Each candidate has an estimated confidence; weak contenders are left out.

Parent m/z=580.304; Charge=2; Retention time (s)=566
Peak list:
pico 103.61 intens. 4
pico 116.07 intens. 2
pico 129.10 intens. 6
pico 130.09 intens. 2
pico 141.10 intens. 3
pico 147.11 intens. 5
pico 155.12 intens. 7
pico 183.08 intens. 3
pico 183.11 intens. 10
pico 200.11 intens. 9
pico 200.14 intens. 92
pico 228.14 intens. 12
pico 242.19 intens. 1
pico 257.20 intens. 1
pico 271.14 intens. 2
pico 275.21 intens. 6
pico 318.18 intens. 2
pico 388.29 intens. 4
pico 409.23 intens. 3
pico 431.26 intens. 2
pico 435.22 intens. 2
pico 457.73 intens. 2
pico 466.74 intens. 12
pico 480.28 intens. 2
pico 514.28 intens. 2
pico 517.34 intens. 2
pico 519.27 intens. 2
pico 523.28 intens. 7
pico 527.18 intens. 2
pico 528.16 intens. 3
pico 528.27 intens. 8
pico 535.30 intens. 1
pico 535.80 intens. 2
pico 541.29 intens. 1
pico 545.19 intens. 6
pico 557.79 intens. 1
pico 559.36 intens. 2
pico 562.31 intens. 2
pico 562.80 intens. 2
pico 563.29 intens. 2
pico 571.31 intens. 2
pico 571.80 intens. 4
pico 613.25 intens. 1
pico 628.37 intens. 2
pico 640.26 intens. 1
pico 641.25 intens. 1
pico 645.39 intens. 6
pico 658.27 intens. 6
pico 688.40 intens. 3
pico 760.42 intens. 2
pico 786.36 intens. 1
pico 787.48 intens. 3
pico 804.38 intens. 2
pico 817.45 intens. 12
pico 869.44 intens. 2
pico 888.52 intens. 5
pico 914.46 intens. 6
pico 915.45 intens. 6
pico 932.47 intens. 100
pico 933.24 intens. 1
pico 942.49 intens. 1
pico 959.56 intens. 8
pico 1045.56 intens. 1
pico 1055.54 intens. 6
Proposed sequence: NIN[+0.9840]GDQEIKK 0.99
Monoisotopic mass: 1158.5881 Da
Bonds covered: 9 of 9
Residues whose order the peaks leave open: none
Ion assignments: y(8) 932.47, a(2) 200.14, y(7) 817.45, y(8)²⁺ 466.74, b(2) 228.14, y(9)²⁺ 523.28, y(8)-H2O 914.46, y(5) 645.39, y(2) 275.21, y(8)-NH3 915.45, y(1)-H2O 129.10, y(1) 147.11, y(3) 388.29, parent-NH3²⁺ 571.80, y(7)²⁺ 409.23, y(9)-H2O²⁺ 514.28, y(6) 760.42, y(8)-H2O²⁺ 457.73, y(5)-NH3 628.37, y(4) 517.34, y(1)-NH3 130.09, y(2)-H2O 257.20, internal-IK 242.19, y(9) 1045.56

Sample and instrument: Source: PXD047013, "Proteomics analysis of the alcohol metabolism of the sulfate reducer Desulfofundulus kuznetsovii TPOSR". In terms of species, the sample is from Desulfofundulus sp. TPOSR. Experimental condition: strain: TPOSR (DSM 110707); genome: GCF_011393055.1; material: cells; treatment: lactate (20 mM) as electron donor; time: mid-exponential phase. Protease used: trypsin. Which instrument and fragmentation? Orbitrap Exploris 480 and HCD.